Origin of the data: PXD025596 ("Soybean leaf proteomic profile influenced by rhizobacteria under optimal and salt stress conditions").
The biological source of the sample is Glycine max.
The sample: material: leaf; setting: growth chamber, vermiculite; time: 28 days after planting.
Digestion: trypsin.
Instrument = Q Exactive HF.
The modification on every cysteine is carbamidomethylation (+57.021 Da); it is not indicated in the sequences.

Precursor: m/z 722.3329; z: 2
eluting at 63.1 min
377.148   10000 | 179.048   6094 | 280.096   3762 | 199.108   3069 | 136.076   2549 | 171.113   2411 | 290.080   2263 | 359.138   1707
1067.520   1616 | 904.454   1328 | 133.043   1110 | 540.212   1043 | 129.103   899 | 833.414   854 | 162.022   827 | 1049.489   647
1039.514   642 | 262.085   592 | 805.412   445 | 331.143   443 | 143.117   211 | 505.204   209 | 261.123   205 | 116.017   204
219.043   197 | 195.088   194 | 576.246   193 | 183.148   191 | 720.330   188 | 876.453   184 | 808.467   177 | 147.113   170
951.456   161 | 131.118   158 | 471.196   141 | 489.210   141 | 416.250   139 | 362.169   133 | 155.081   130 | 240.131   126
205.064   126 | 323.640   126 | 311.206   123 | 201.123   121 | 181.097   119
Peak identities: {"179.048": "y1 +C", "280.096": "y2 +T", "377.148": "y3 +P", "540.212": "y4 +Y", "416.250": "b4", "720.330": "b7 +SCG", "833.414": "b8 +I", "904.454": "b9 +A", "1067.520": "b10 +Y", "262.085": "y2-H2O", "359.138": "y3-H2O", "311.206": "b3-H2O", "143.117": "internal GI-CO", "171.113": "internal GI", "181.097": "internal PT-H2O", "199.108": "internal PT", "201.123": "internal TV", "261.123": "internal YP", "331.143": "internal CGI", "362.169": "internal YPT", "133.043": "imm(C(cam))", "136.076": "imm(Y)"}
Likeliest peptide: KTVSSCGIAYPTC (confidence 99%)
Modifications: only the fixed ones; Calculated monoisotopic mass: 1442.6534 Da; Share of listed intensity explained: 82%; Bonds covered: 7 of 12; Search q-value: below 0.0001; From protein: Bifunctional inhibitor/plant lipid transfer protein/seed storage helical domain-containing protein (LOC100306479, A0A0R0FHG0); Order taken from the database: K1-S4, S5-G7